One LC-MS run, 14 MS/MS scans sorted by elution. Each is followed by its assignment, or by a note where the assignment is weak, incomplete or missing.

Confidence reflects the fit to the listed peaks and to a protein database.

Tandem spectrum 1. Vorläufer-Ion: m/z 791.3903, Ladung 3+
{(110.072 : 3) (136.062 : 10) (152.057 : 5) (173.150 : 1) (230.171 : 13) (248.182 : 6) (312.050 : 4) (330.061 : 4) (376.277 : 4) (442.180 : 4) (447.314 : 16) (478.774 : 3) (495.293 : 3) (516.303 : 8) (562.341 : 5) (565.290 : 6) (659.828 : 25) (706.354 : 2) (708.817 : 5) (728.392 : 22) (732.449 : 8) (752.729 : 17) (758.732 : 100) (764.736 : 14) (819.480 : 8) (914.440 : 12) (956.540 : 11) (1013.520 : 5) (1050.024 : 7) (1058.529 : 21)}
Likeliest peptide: (+229.16)-S(+79.97)NK(+229.16)GC(+57.02)SEDHSGLDAK(+229.16)
P(correct): 0.55
Other contenders: (+229.16)-SNK(+229.16)GC(+57.02)S(+79.97)EDHSGLDAK(+229.16) - 0.35
Same sequence; the site is what is uncertain.
Peak annotations (first sequence):
| m/z | ion |
|---|---|
| 110.07 | Imm-H |
| 230.17 | tag ion |
| 376.28 | y_1 |
| 447.31 | y_2 |
| 478.77 | y_7++ |
| 562.34 | y_3 |
| 659.83 | b_8-H3PO4++ |
| 708.82 | b_8++ |
| 732.45 | y_5 |
| 758.73 | parent-H3PO4+++ |
| 819.48 | y_6 |
| 914.44 | b_13-H3PO4++ |
| 956.54 | y_7 |

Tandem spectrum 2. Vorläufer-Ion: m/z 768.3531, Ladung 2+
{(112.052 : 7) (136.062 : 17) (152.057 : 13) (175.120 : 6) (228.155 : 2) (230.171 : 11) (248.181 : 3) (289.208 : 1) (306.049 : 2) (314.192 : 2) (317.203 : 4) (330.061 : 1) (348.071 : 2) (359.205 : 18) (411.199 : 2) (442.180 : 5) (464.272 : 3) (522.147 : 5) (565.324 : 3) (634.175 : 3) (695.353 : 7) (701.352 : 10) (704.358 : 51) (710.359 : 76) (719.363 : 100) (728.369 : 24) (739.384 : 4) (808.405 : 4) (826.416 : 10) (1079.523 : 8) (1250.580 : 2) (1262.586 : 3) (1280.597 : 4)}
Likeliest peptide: (+229.16)-SFTSSSPSS(+79.97)PSR
P(correct): 0.85
Other contenders: (+229.16)-SFTSSSPS(+79.97)SPSR - 0.10
Same sequence; the site is what is uncertain.
Modified residues: a TMT 6/10/11-plex tag on the N-terminus and phosphorylation on S9
Monoisotopic mass: 1534.6868 Da
Intensity explained: 42%
Residues whose order the peaks leave open: P7-S9, P10-S11
Peak annotations (first sequence):
| m/z | ion |
|---|---|
| 175.12 | y_1 |
| 230.17 | tag ion |
| 289.21 | a_1 |
| 317.20 | b_1 |
| 359.21 | y_3 |
| 464.27 | b_2 |
| 565.32 | b_3 |
| 719.36 | parent-H3PO4++ |
| 739.38 | b_5 |
| 808.41 | b_6-H2O |
| 826.42 | b_6 |
| 1079.52 | b_9-H3PO4 |

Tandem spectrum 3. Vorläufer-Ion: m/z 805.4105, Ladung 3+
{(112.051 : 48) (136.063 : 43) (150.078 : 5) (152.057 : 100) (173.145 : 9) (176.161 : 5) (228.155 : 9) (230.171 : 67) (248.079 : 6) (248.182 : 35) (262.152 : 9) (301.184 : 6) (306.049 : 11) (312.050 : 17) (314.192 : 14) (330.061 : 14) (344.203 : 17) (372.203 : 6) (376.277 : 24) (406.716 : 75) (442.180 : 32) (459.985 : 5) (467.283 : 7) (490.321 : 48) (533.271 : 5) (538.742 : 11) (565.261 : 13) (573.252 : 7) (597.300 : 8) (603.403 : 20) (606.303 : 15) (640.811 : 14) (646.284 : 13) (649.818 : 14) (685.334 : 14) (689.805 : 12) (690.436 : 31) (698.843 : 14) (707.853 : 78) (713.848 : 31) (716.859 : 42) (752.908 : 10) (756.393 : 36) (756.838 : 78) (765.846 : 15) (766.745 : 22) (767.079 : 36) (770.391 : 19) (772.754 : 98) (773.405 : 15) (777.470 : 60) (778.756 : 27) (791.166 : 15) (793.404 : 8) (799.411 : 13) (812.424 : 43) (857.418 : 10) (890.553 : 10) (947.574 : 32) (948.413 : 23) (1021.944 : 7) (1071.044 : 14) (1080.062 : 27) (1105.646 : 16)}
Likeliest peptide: (+229.16)-NRENS(+79.97)PSSQSAGLSSINK(+229.16)
P(correct): 0.99
Modified residues: a TMT 6/10/11-plex tag on the N-terminus, phosphorylation on S5 and a TMT 6/10/11-plex tag on K18
Monoisotopic mass: 2413.2004 Da
Intensity explained: 43%
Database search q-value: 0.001
Residues whose order the peaks leave open: N1-N4, P6-Q9, S10-A11
Peak annotations:
| m/z | ion |
|---|---|
| 230.17 | tag ion |
| 372.20 | b_4++ |
| 376.28 | y_1 |
| 406.72 | b_5-H3PO4++ |
| 490.32 | y_2 |
| 538.74 | b_7-H2O++ |
| 603.40 | y_3 |
| 606.30 | b_9-H3PO4++ |
| 646.28 | b_9-H2O++ |
| 649.82 | b_10-H3PO4++ |
| 685.33 | b_11-H3PO4++ |
| 689.81 | b_10-H2O++ |
| 690.44 | y_4 |
| 713.85 | b_12-H3PO4++ |
| 752.91 | y_13++ |
| 770.39 | b_13-H3PO4++ |
| 772.75 | parent-H3PO4+++ |
| 777.47 | y_5 |
| 799.41 | parent-H2O+++ |
| 812.42 | b_5-H3PO4 |
| 857.42 | b_15-H3PO4++ |
| 890.55 | y_6 |
| 947.57 | y_7 |
| 1105.65 | y_9 |

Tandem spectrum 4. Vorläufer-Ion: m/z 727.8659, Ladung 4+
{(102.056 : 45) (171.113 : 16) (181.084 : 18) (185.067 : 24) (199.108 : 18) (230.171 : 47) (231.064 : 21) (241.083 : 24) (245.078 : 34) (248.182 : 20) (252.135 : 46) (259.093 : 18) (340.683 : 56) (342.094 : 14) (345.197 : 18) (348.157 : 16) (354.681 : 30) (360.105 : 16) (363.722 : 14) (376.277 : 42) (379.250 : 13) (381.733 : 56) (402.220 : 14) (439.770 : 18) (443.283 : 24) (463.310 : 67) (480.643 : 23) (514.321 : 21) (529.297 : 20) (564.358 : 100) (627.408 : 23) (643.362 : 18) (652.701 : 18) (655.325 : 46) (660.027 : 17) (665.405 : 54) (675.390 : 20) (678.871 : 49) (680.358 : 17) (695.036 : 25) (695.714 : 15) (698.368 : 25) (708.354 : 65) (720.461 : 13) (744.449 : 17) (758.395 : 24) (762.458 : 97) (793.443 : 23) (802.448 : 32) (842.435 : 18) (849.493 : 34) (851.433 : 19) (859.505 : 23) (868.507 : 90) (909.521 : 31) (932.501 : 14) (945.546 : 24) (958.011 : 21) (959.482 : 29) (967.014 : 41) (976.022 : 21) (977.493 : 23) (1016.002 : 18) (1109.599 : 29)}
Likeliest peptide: (+229.16)-DGPS(+79.97)SAPAT(+79.97)PTK(+229.16)APYSPTTSK(+229.16)
P(correct): 0.50
Other contenders: (+229.16)-DGPSS(+79.97)APAT(+79.97)PTK(+229.16)APYSPTTSK(+229.16) - 0.40
Same sequence; the site is what is uncertain.
Peak annotations (first sequence):
| m/z | ion |
|---|---|
| 230.17 | tag ion |
| 345.20 | b_1 |
| 348.16 | int PYS |
| 376.28 | y_1 |
| 381.73 | y_5++ |
| 402.22 | b_2 |
| 463.31 | y_2 |
| 564.36 | y_3 |
| 627.41 | int PTK(+229.16)A |
| 655.33 | b_5-H3PO4 |
| 665.41 | y_4 |
| 695.71 | y_15+++ |
| 744.45 | y_5-H2O |
| 762.46 | y_5 |
| 849.49 | y_6 |
| 851.43 | b_13-H3PO4++ |
| 859.51 | y_12-H2O++ |
| 868.51 | y_12++ |
| 945.55 | y_14-H3PO4++ |
| 1109.60 | y_8 |

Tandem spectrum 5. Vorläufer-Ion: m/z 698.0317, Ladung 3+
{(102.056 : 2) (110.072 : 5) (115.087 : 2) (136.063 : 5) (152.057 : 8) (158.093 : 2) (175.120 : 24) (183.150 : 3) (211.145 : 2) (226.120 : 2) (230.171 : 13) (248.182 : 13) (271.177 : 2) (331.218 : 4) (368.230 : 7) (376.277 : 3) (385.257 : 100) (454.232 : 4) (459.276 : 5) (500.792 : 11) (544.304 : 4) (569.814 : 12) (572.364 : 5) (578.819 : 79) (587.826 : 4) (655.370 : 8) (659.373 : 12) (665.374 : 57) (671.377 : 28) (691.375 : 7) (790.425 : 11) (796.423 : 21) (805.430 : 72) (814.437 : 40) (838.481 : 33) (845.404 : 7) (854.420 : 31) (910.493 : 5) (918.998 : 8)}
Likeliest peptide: (+229.16)-TQLSQGRSS(+79.97)PQLDPLR
P(correct): 0.90
Other contenders: (+229.16)-TQLSQGRS(+79.97)SPQLDPLR - 0.05
Same sequence; the site is what is uncertain.
Modified residues: a TMT 6/10/11-plex tag on the N-terminus and phosphorylation on S9
Monoisotopic mass: 2091.0677 Da
Intensity explained: 72%
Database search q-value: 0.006
Residues whose order the peaks leave open: S4-R7, P10-D13, P14-L15
Peak annotations (first sequence):
| m/z | ion |
|---|---|
| 158.09 | y_1-NH3 |
| 175.12 | y_1 |
| 183.15 | int PL-CO |
| 211.15 | int PL |
| 226.12 | int PQ |
| 230.17 | tag ion |
| 271.18 | y_2-NH3 |
| 331.22 | b_1 |
| 368.23 | y_3-NH3 |
| 385.26 | y_3 |
| 454.23 | int PQLD |
| 459.28 | b_2 |
| 500.79 | b_7++ |
| 544.30 | b_8++ |
| 572.36 | b_3 |
| 578.82 | b_9-H3PO4++ |
| 665.37 | parent-H3PO4+++ |
| 691.38 | b_11-H3PO4++ |
| 805.43 | b_13-H3PO4++ |
| 838.48 | y_7 |
| 845.40 | b_13-H2O++ |
| 854.42 | b_13++ |
| 910.49 | b_15-H3PO4++ |

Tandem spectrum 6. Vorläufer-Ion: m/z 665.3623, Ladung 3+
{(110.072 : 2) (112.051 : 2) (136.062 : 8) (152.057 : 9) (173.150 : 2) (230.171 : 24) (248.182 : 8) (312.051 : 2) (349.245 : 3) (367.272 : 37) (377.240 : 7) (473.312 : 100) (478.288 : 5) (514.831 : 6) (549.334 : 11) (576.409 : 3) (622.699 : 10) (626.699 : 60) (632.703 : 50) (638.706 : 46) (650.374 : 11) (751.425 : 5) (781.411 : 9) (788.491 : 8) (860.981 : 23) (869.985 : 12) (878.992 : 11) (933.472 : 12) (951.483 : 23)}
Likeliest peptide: (+229.16)-FTATMST(+79.97)PDK(+229.16)K(+229.16)
P(correct): 0.95
Modified residues: a TMT 6/10/11-plex tag on the N-terminus, phosphorylation on T7, a TMT 6/10/11-plex tag on K10 and a TMT 6/10/11-plex tag on K11
Monoisotopic mass: 1993.0564 Da
Intensity explained: 54%
Residues whose order the peaks leave open: A3-T4, S6-T7, P8-D9
Peak annotations:
| m/z | ion |
|---|---|
| 230.17 | tag ion |
| 349.25 | a_1 |
| 367.27 | y_2++ |
| 377.24 | b_1 |
| 473.31 | y_4++ |
| 478.29 | b_2 |
| 514.83 | y_5-H3PO4++ |
| 632.70 | parent-H3PO4+++ |
| 650.37 | b_4 |
| 781.41 | b_5 |
| 951.48 | b_7-H3PO4 |

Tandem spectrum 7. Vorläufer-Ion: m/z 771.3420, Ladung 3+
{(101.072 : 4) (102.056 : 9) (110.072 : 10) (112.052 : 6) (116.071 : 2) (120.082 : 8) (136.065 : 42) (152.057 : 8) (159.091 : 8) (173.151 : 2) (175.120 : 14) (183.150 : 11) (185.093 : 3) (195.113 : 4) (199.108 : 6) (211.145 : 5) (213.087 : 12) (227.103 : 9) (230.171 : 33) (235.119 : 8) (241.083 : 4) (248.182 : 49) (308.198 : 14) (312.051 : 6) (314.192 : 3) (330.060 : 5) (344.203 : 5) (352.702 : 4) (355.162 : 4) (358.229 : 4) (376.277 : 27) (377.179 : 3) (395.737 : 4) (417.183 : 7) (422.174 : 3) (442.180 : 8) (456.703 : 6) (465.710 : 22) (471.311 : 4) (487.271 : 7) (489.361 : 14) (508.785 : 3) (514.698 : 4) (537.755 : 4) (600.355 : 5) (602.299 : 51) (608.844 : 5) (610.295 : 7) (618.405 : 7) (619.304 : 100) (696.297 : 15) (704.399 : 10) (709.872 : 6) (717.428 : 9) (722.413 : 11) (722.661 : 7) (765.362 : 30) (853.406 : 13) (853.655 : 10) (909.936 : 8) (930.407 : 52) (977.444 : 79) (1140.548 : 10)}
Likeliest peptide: (+229.16)-GAEDYPDPPIPHS(+79.97)YSSDR
P(correct): 0.50
Other contenders: (+229.16)-GAEDYPDPPIPHSYS(+79.97)SDR - 0.40
Same sequence; the site is what is uncertain.
Peak annotations (first sequence):
| m/z | ion |
|---|---|
| 102.06 | Imm-E |
| 110.07 | Imm-H |
| 175.12 | y_1 |
| 183.15 | int PI-CO |
| 185.09 | int PD-CO |
| 195.11 | int PP |
| 211.15 | int PI |
| 213.09 | int PD |
| 230.17 | tag ion |
| 235.12 | int PH |
| 308.20 | int PPI |
| 358.23 | b_2 |
| 377.18 | y_3 |
| 417.18 | y_7-H3PO4++ |
| 465.71 | y_8-H3PO4++ |
| 487.27 | b_3 |
| 514.70 | y_8++ |
| 602.30 | b_4 |
| 619.30 | y_11-H3PO4++ |
| 696.30 | y_6-H3PO4 |
| 765.36 | b_5 |
| 930.41 | y_8-H3PO4 |
| 977.44 | b_7 |
| 1140.55 | y_10-H3PO4 |

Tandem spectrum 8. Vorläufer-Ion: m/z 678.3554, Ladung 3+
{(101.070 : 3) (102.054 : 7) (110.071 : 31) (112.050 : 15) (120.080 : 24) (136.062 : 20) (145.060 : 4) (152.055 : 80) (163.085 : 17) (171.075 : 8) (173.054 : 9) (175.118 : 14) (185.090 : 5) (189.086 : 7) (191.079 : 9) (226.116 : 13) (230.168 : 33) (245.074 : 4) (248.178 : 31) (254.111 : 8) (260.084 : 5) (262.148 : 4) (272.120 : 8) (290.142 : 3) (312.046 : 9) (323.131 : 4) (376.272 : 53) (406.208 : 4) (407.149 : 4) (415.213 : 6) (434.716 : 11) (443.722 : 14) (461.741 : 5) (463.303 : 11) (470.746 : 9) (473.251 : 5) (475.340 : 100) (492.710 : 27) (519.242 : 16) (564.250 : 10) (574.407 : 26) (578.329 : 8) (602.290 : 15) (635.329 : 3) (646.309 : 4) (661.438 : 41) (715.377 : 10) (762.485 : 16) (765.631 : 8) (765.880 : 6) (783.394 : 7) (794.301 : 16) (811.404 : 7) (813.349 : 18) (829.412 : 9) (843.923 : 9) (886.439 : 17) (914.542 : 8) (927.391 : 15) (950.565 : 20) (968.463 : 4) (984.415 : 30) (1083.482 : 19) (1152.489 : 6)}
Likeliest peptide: (+229.16)-SSS(+79.97)ELNGVSTTSVVK(+229.16)
P(correct): 0.60
Other contenders: (+229.16)-SS(+79.97)SELNGVSTTSVVK(+229.16) - 0.25; (+229.16)-S(+79.97)SSELNGVSTTSVVK(+229.16) - 0.15
Same sequence; the site is what is uncertain.
Peak annotations (first sequence):
| m/z | ion |
|---|---|
| 102.05 | Imm-E |
| 171.08 | int ST-H2O |
| 189.09 | int ST |
| 230.17 | tag ion |
| 376.27 | y_1 |
| 473.25 | b_3-H3PO4 |
| 475.34 | y_2 |
| 574.41 | y_3 |
| 602.29 | b_4-H3PO4 |
| 661.44 | y_4 |
| 715.38 | b_5-H3PO4 |
| 762.49 | y_5 |
| 813.35 | b_5 |
| 829.41 | b_6-H3PO4 |
| 886.44 | b_7-H3PO4 |
| 927.39 | b_6 |
| 950.57 | y_7 |
| 984.42 | b_7 |
| 1083.48 | b_8 |

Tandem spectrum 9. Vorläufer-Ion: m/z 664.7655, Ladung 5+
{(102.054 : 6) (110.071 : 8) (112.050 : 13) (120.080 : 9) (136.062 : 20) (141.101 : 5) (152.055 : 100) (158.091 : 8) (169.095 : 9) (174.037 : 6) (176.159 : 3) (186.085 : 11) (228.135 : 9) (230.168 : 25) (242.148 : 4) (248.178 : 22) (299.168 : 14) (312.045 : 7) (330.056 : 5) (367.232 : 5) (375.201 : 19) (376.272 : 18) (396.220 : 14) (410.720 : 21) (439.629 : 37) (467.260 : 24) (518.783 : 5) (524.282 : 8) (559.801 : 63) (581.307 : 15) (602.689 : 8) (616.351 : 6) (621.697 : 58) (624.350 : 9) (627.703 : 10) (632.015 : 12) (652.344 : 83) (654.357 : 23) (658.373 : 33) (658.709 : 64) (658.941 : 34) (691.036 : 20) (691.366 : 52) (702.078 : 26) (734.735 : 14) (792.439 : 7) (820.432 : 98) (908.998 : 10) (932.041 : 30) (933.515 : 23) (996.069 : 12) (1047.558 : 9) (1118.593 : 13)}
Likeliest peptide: (+229.16)-TYSAPAINAIQGGSFES(+79.97)PK(+229.16)K(+229.16)EK(+229.16)
P(correct): 0.80
Other contenders: (+229.16)-TYSAPAINAIQGGS(+79.97)FESPK(+229.16)K(+229.16)EK(+229.16) - 0.20
Same sequence; the site is what is uncertain.
Peak annotations (first sequence):
| m/z | ion |
|---|---|
| 102.05 | Imm-E |
| 120.08 | Imm-F |
| 230.17 | tag ion |
| 299.17 | int AIN |
| 376.27 | y_1 |
| 396.22 | int PAIN |
| 439.63 | y_5+++ |
| 467.26 | int PAINA |
| 581.31 | b_3 |
| 624.35 | a_4 |
| 652.34 | b_4 |
| 654.36 | y_11+++ |
| 658.94 | y_5++ |
| 734.74 | y_13+++ |
| 792.44 | a_6 |
| 820.43 | b_6 |
| 932.04 | y_11-H3PO4++ |
| 933.52 | b_7 |
| 996.07 | y_12-H3PO4++ |
| 1047.56 | b_8 |
| 1118.59 | b_9 |

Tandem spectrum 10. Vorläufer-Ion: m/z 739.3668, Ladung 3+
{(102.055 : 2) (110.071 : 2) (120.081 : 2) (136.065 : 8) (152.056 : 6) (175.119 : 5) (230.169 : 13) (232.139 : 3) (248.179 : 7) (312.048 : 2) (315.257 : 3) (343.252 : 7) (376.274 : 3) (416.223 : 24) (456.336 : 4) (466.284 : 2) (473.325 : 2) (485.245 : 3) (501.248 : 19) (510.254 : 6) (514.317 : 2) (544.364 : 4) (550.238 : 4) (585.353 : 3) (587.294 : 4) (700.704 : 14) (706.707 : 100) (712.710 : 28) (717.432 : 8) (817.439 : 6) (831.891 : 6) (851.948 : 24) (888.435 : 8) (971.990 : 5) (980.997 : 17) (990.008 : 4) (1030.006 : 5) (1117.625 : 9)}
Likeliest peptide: (+229.16)-LLSSSLTADC(+57.02)SLRS(+79.97)PSGR
P(correct): 0.85
Other contenders: anything else - 0.15
Modified residues: a TMT 6/10/11-plex tag on the N-terminus, carbamidomethylation on C10 and phosphorylation on S14
Monoisotopic mass: 2215.0871 Da
Intensity explained: 66%
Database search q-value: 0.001
Residues whose order the peaks leave open: L6-D9, C10-R13, P15-S16
Peak annotations:
| m/z | ion |
|---|---|
| 175.12 | y_1 |
| 230.17 | tag ion |
| 232.14 | y_2 |
| 315.26 | a_1 |
| 343.25 | b_1 |
| 416.22 | y_4 |
| 456.34 | b_2 |
| 485.25 | y_5-H3PO4 |
| 501.25 | y_9-H3PO4++ |
| 550.24 | y_9++ |
| 706.71 | parent-H3PO4+++ |
| 717.43 | b_5 |
| 817.44 | b_13++ |
| 831.89 | y_16-H3PO4++ |
| 851.95 | b_14-H3PO4++ |
| 888.44 | y_17-H3PO4++ |
| 1117.63 | b_9 |

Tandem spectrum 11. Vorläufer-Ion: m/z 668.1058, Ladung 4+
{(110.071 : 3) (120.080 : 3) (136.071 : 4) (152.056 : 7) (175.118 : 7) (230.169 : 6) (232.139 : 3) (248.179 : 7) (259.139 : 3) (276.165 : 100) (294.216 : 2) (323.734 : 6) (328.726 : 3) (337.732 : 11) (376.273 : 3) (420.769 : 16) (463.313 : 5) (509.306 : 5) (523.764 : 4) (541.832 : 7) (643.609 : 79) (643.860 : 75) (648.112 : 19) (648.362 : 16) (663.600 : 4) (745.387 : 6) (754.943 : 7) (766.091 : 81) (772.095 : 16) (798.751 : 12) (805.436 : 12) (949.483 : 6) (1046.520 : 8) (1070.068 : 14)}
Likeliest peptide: (+229.16)-K(+229.16)S(+79.97)PSLESLSRPPSLGFGDTR
P(correct): 0.65
Other contenders: (+229.16)-K(+229.16)SPS(+79.97)LESLSRPPSLGFGDTR - 0.25
Same sequence; the site is what is uncertain.
Peak annotations (first sequence):
| m/z | ion |
|---|---|
| 120.08 | Imm-F |
| 175.12 | y_1 |
| 230.17 | tag ion |
| 259.14 | y_2-NH3 |
| 276.17 | y_2 |
| 294.22 | b_1++ |
| 328.73 | b_2-H3PO4++ |
| 420.77 | b_4-H3PO4++ |
| 523.76 | y_10++ |
| 541.83 | b_6-H3PO4++ |
| 643.61 | parent-H3PO4++++ |
| 643.86 | parent-H3PO4++++ isotope |
| 663.60 | parent-H2O++++ |
| 745.39 | y_14++ |
| 798.75 | b_18+++ |
| 1046.52 | y_10 |

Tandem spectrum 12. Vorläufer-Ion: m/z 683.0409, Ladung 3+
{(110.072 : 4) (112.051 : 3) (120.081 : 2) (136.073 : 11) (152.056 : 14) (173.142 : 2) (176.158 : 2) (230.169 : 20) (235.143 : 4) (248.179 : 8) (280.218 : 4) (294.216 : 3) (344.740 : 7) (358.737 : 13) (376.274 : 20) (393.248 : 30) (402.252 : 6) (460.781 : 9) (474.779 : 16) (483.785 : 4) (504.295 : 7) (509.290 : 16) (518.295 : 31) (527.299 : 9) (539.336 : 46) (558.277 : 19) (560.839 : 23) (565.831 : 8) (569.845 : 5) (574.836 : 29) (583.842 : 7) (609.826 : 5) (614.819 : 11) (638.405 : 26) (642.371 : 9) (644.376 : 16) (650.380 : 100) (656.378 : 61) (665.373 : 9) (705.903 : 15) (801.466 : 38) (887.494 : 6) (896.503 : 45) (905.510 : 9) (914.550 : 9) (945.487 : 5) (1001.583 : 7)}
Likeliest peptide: (+229.16)-K(+229.16)ES(+79.97)YSIYVYK(+229.16)
P(correct): 0.90
Other contenders: (+229.16)-K(+229.16)ESYS(+79.97)IYVYK(+229.16) - 0.05
Same sequence; the site is what is uncertain.
Modified residues: a TMT 6/10/11-plex tag on the N-terminus, a TMT 6/10/11-plex tag on K1, phosphorylation on S3 and a TMT 6/10/11-plex tag on K10
Monoisotopic mass: 2046.1047 Da
Intensity explained: 59%
Residues whose order the peaks leave open: S3-Y4
Peak annotations (first sequence):
| m/z | ion |
|---|---|
| 136.07 | Imm-Y |
| 230.17 | tag ion |
| 294.22 | b_1++ |
| 358.74 | b_2++ |
| 376.27 | y_1 |
| 393.25 | b_3-H3PO4++ |
| 474.78 | b_4-H3PO4++ |
| 518.30 | b_5-H3PO4++ |
| 539.34 | y_2 |
| 558.28 | b_5-H2O++ |
| 574.84 | b_6-H3PO4++ |
| 614.82 | b_6-H2O++ |
| 638.41 | y_3 |
| 650.38 | parent-H3PO4+++ |
| 705.90 | b_8-H3PO4++ |
| 801.47 | y_4 |
| 914.55 | y_5 |
| 1001.58 | y_6 |

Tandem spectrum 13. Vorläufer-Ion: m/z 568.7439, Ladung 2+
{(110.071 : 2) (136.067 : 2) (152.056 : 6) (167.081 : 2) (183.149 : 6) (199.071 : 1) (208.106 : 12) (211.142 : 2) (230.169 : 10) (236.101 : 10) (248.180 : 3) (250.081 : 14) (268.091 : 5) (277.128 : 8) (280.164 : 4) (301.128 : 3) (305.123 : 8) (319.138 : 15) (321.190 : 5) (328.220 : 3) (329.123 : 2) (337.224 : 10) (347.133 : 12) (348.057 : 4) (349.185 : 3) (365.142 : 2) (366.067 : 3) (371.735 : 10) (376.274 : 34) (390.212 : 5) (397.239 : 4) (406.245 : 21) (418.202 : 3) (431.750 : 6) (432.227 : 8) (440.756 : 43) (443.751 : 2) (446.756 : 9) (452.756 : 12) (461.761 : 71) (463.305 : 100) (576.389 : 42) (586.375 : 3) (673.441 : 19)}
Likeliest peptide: (+42.01)-SS(+79.97)S(+79.97)PLSK(+229.16)
P(correct): 0.50
Other contenders: (+42.01)-S(+79.97)SS(+79.97)PLSK(+229.16) - 0.45
Same sequence; the site is what is uncertain.
Peak annotations (first sequence):
| m/z | ion |
|---|---|
| 183.15 | int PL-CO |
| 199.07 | b_2-H3PO4 |
| 211.14 | int PL |
| 230.17 | tag ion |
| 328.22 | y_4-H2O++ |
| 337.22 | y_4++ |
| 366.07 | b_3-H3PO4 |
| 371.74 | y_5-H3PO4++ |
| 376.27 | y_1 |
| 463.31 | y_2 |
| 576.39 | y_3 |
| 673.44 | y_4 |

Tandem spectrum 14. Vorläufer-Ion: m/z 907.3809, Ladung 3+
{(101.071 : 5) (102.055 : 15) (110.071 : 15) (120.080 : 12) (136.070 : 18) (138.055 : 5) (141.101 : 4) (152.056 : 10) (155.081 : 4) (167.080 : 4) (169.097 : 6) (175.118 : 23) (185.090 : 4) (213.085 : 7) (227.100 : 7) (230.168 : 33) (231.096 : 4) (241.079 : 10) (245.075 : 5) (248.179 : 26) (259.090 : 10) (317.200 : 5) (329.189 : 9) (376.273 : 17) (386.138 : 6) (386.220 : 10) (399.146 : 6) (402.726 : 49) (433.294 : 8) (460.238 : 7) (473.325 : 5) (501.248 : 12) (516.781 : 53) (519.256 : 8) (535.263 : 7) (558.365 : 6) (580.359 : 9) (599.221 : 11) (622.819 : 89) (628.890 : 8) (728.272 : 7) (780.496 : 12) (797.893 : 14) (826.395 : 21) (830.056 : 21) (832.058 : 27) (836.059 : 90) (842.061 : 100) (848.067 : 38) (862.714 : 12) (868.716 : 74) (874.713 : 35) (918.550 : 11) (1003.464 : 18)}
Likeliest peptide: (+229.16)-SS(+79.97)DEENGPPSS(+79.97)PDLDRIAASMR
P(correct): 0.80
Other contenders: (+229.16)-SS(+79.97)DEENGPPS(+79.97)SPDLDRIAASMR - 0.15; (+229.16)-S(+79.97)SDEENGPPSS(+79.97)PDLDRIAASMR - 0.05
Same sequence; the site is what is uncertain.
Peak annotations (first sequence):
| m/z | ion |
|---|---|
| 102.06 | Imm-E |
| 175.12 | y_1 |
| 230.17 | tag ion |
| 317.20 | b_1 |
| 386.22 | b_2-H3PO4 |
| 402.73 | y_7++ |
| 460.24 | y_8++ |
| 501.25 | b_3-H3PO4 |
| 516.78 | y_9++ |
| 535.26 | y_5 |
| 599.22 | b_3 |
| 622.82 | y_11++ |
| 797.89 | y_15-H3PO4++ |
| 874.71 | parent-H3PO4+++ |

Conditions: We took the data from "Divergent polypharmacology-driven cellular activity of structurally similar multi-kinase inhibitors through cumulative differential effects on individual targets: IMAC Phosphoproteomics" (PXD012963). Derived from Homo sapiens. Sample conditions: strain: NCI-H1155; material: cells; health: lung cancer cell line; dose: 1 µM; time: 3 h; extract: IMAC phosphopeptide enrichment; tmt channels: DMSO vehicle, foretinib, cabozantinib (duplicates each). The protease here was trypsin. Analysis was carried out on Q Exactive.